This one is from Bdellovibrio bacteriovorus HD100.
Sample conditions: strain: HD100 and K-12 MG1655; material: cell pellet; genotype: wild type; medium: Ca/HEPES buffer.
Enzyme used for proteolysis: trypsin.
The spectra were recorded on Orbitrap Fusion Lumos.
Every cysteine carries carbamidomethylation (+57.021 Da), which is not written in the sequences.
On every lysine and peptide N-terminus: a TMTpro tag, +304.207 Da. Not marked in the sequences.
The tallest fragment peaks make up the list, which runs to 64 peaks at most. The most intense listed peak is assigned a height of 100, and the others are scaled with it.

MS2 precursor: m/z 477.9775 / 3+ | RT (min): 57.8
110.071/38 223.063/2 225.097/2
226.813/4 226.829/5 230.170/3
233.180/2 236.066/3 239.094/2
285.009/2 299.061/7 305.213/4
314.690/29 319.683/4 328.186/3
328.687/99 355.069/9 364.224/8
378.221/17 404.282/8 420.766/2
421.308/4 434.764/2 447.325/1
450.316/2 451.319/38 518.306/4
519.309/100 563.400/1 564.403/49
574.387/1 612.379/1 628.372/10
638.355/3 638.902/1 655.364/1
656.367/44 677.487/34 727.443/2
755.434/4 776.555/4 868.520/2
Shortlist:
1. VDHVILK | 99%
Formula: C54[13C]14H116N12[15N]4O16; Precursor error: +0.0 ppm; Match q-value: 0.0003; Protein: Uncharacterized protein (Bd2696, Q6MJS3); Precursor neutral mass: 1430.911 Da; Residues whose order the peaks leave open: none
Peak assignments:
110.071/38[H immonium] 223.063/2[?] 225.097/2[?]
226.813/4[?] 226.829/5[?] 230.170/3[?]
233.180/2[?] 236.066/3[?] 239.094/2[?]
285.009/2[?] 299.061/7[?] 305.213/4[tag ion]
314.690/29[?] 319.683/4[b3-H2O(2+)] 328.186/3[?]
328.687/99[b3(2+)] 355.069/9[?] 364.224/8[?]
378.221/17[b4(2+)] 404.282/8[b1] 420.766/2[?]
421.308/4[?] 434.764/2[b5(2+)] 447.325/1[?]
450.316/2[?] 451.319/38[y1] 518.306/4[?]
519.309/100[b2] 563.400/1[?] 564.403/49[y2]
574.387/1[?] 612.379/1[?] 628.372/10[a3]
638.355/3[b3-H2O] 638.902/1[?] 655.364/1[?]
656.367/44[b3] 677.487/34[y3] 727.443/2[a4]
755.434/4[b4] 776.555/4[y4] 868.520/2[b5]